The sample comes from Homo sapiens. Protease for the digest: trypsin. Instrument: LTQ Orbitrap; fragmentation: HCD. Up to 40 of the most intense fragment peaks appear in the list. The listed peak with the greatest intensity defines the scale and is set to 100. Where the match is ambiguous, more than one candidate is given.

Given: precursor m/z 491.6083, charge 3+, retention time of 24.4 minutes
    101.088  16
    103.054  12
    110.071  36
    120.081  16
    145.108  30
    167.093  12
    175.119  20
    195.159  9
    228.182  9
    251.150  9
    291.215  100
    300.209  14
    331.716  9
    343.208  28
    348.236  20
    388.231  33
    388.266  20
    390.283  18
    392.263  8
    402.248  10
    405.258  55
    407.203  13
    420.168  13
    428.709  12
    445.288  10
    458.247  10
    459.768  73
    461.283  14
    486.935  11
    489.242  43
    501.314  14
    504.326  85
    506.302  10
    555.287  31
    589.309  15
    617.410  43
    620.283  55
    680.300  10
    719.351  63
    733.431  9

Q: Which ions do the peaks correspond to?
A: {"110.07": "imm H", "145.11": "whole tag", "251.15": "int. HL", "291.22": "y1", "388.23": "y2-NH3", "405.26": "y2", "428.71": "b6^2", "489.24": "b3", "504.33": "y3", "617.41": "y4", "620.28": "b4", "719.35": "b5"}

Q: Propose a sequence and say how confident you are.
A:
* (itraq4)-SQEMVHLVNK(itraq4), probability 0.99

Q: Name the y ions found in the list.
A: y1, y2, y3 and y4.

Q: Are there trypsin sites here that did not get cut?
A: Zero missed sites.